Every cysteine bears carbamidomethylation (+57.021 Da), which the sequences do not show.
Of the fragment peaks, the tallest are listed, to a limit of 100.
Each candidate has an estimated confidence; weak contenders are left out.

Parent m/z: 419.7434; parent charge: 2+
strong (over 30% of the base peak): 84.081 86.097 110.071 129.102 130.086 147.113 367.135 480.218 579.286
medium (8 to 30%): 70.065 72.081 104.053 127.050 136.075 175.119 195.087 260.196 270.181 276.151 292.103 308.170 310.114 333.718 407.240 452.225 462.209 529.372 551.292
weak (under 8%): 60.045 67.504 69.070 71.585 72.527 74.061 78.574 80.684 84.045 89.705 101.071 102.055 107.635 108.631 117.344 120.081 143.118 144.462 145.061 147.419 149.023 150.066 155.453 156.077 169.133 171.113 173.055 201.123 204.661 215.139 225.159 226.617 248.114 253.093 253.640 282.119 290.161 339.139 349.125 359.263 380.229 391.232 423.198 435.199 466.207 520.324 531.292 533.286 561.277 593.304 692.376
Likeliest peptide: GDHGLVLK
Estimated probability: 0.99
Mods: none
Elemental formula: C37H63N11O11
Precursor mass error: +1.7 ppm
Cleavages seen: 7 of 7
Protein match: CANX (MEDL_52461, A0A8S3U3S3)
Protein positions: 127-134
Organism: Mytilus edulis
Neutral mass: 837.472 Da
Order not shown by the fragments: none
Fragment annotation: 72.081 (Imm-V); 84.081 (Imm-K-NH3); 86.097 (Imm-L/I); 110.071 (Imm-H); 129.102 (y1-H2O); 130.086 (y1-NH3); 143.118 (GL-CO internal); 145.061 (a2); 147.113 (y1); 171.113 (GL internal); 173.055 (b2); 195.087 (HG internal); 253.093 (DH internal); 260.196 (y2); 270.181 (GLV internal); 282.119 (a3); 292.103 (b3-H2O); 308.170 (HGL internal); 310.114 (b3); 333.718 (y6++); 339.139 (a4); 349.125 (b4-H2O); 359.263 (y3); 367.135 (b4); 391.232 (y7++); 407.240 (HGLV internal); 423.198 (DHGL internal); 452.225 (a5); 462.209 (b5-H2O); 480.218 (b5); 529.372 (y5); 551.292 (a6); 561.277 (b6-H2O); 579.286 (b6); 692.376 (b7)

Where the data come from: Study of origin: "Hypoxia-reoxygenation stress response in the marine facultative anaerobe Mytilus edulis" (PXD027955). The sample was sourced from Mytilus edulis. Conditions of this sample: material: digestive gland mitochondria; extract: phosphoprotein enrichment; treatment: normoxic control. Proteolysis: trypsin. Data acquired on Q Exactive.